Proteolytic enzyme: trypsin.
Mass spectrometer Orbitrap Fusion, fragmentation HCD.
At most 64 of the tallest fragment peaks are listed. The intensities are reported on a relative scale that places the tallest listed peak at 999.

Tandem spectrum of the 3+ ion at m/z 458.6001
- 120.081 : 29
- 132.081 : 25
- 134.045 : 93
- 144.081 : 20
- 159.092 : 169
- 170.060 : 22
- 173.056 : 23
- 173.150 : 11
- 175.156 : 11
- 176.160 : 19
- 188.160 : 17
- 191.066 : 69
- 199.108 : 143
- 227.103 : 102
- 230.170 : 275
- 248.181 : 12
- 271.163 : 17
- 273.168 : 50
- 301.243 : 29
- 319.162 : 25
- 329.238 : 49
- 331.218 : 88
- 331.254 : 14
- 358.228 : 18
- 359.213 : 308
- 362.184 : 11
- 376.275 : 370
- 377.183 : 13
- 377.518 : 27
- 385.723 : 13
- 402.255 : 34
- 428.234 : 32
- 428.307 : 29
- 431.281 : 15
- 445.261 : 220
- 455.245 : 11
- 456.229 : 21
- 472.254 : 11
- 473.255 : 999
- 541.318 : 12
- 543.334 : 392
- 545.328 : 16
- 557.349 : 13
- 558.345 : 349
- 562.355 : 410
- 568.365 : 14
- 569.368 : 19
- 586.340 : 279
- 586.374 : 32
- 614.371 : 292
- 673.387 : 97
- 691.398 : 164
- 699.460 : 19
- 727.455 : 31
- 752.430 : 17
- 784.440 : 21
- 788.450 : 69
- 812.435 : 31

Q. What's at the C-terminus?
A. The residue is lysine (K).

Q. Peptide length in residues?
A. A total of 7 residues.

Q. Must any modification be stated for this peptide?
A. Yes, the peptide bears a TMT 6/10/11-plex tag on the N-terminus and a TMT 6/10/11-plex tag on K7.

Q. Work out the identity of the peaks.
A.
- 376.275: y1 +K[+229.1629]
- 562.355: y2 +W
- 691.398: y3 +E
- 788.450: y4 +P
- 359.213: b1 +[+229.1629]-E
- 473.255: b2 +N
- 586.340: b3 +I
- 812.435: b5 +PE
- 545.328: y2-17
- 273.168: y2-17^2+
- 673.387: y3-18
- 385.723: y4-18^2+
- 455.245: b2-18
- 456.229: b2-17
- 331.218: a1
- 445.261: a2
- 558.345: a3
- 784.440: a5
- 199.108: internal-PE-28
- 227.103: internal-PE
- 159.092: W immonium
- 230.170: intact tag

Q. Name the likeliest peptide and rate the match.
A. [+229.1629]-ENIPEWK[+229.1629] (confidence 0.99)

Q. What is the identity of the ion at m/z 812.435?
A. Assignment for m/z 812.435: b5, i.e. the first 5 residues (ENIPE), charge 1+.

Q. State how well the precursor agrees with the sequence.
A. m/z (calc) = 458.5992; error = +2.1 ppm.